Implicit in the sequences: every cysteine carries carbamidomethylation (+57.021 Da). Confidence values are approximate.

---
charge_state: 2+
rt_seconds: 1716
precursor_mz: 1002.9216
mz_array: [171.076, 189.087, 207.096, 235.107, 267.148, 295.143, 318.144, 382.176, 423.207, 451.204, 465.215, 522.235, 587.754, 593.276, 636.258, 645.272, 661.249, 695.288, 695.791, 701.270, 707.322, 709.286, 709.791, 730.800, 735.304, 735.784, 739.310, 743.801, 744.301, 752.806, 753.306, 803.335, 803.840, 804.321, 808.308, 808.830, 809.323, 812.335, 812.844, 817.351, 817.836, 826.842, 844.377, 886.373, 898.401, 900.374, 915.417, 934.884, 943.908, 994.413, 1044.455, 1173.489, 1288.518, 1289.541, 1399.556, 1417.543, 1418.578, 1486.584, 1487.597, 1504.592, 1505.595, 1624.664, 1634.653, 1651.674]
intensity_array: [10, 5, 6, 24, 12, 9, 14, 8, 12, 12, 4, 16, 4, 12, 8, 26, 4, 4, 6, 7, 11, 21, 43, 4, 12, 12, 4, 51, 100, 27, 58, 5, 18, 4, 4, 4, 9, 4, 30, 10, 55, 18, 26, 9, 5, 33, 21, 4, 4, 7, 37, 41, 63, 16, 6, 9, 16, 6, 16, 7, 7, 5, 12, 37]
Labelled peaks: 207.096 y2, 451.204 b5, 522.235 b6, 593.276 b7, 707.322 b8, 844.377 b9, 915.417 b10, 1044.455 b11, 1173.489 b12, 1288.518 b13, 1417.543 b14, 709.286 b14++, 1504.592 b15, 752.806 b15++, 1651.674 b16, 189.087 y2-H2O, 898.401 b10-NH3, 636.258 b13-NH3++, 1399.556 b14-H2O, 1486.584 b15-H2O, 1487.597 b15-NH3, 743.801 b15-H2O++, 744.301 b15-NH3++, 1634.653 b16-NH3, 817.836 b16-NH3++, 934.884 b18-NH3++, 423.207 a5, 994.413 parent-NH3++, 235.107 int SF, 267.148 int FF-CO, 295.143 int FF, 382.176 int SFF, 1505.595 b15 13C
Candidates:
1. GAANHAANHAEEDESFFST | secure
Mods: none
Molecular formula: C84H117N25O33
Explained intensity: 63%
Bonds covered: 13 of 18
Taxon: Sordaria macrospora
Observed mass: 2003.829 Da
Order taken from the database: G1-H5, S18-T19

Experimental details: The biological material was derived from Sordaria macrospora. Sample conditions: strain: R19027 (wild type); genotype: wild type; genome: PRJNA391581; material: mycelium; time: 7 days; medium: BMM liquid medium; method: trypsin digestion, pH 8. Proteins were cut into peptides with trypsin.